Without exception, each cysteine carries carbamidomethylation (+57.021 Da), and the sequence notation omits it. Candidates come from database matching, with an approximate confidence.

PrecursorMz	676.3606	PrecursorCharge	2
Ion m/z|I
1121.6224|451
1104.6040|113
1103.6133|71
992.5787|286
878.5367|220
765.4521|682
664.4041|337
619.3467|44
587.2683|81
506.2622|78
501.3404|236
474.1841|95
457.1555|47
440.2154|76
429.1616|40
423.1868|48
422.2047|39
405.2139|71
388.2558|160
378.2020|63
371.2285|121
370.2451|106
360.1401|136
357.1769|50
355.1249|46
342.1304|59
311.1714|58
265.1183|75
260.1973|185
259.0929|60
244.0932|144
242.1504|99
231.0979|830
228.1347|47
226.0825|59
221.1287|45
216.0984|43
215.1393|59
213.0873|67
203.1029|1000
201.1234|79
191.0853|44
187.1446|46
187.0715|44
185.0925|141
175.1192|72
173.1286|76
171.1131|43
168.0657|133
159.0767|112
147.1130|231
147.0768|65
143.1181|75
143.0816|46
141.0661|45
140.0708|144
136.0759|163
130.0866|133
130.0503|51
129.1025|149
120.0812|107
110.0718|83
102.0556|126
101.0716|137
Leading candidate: TEENLTYLQLK - 99%
Calculated mass: 1350.7031 Da | Explained intensity: 80% | Backbone bonds with an ion: 9 of 10 | Neutral mass: 1350.707 Da | Order not shown by the fragments: T1-E2
Labelled peaks: 203.1029 (a2) | 231.0979 (b2) | 765.4521 (y6) | 1121.6224 (y9) | 664.4041 (y5) | 992.5787 (y8) | 501.3404 (y4) | 147.1130 (y1) | 878.5367 (y7) | 260.1973 (y2) | 136.0759 (Imm-Y) | 388.2558 (y3) | 129.1025 (y1-H2O) | 244.0932 (int EN) | 101.0716 (Imm-Q) | 360.1401 (b3) | 130.0866 (y1-NH3) | 102.0556 (Imm-E) | 371.2285 (y3-NH3) | 1104.6040 (y9-NH3) | 370.2451 (y3-H2O) | 242.1504 (int LQ) | 474.1841 (b4) | 587.2683 (b5) | 506.2622 (int TYLQ) | 265.1183 (int TY) | 405.2139 (int YLQ) | 1103.6133 (y9-H2O) | 213.0873 (b2-H2O) | 378.2020 (int LTY) | 259.0929 (int EE) | 342.1304 (b3-H2O) | 226.0825 (int EN-H2O) | 215.1393 (int LT) | 357.1769 (int ENL) | 457.1555 (b4-NH3) | 228.1347 (int NL) | 187.1446 (int LT-CO) | 216.0984 (int EN-CO)

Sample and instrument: Derived from Homo sapiens. Sample conditions: material: saliva; clinical group: healthy; fraction: 5. Note that fragmentation was by HCD.